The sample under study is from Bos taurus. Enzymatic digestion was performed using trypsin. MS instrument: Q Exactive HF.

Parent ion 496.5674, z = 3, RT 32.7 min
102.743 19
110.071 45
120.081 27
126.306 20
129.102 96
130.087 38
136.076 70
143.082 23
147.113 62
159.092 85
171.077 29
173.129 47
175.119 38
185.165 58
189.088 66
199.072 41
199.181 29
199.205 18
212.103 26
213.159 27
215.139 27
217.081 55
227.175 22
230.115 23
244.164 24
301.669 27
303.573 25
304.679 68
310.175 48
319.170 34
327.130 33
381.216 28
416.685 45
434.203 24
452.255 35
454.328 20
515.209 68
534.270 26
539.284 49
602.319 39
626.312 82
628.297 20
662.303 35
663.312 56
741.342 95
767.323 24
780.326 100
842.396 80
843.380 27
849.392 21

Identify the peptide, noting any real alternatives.
DTQTSITDSSAAYK [secure]

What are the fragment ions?
129.102 y1-H2O, 130.087 y1-NH3, 136.076 Imm-Y, 143.082 internal AA, 147.113 y1, 189.088 a2, 199.072 b2-H2O, 212.103 internal TQ-H2O, 215.139 internal IT, 217.081 b2, 230.115 internal TQ, 310.175 y2, 327.130 b3-H2O, 381.216 y3, 452.255 y4, 515.209 b5-H2O, 539.284 y5, 626.312 y6, 628.297 b6-H2O, 741.342 y7, 842.396 y8

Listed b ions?
b2.

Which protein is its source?
Signal recognition particle receptor subunit beta (A0AAA9TYX6), residues 116 to 129; it is shared, with other genes numbering 1.

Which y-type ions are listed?
y1, y2, y3, y4, y5, y6, y7 and y8.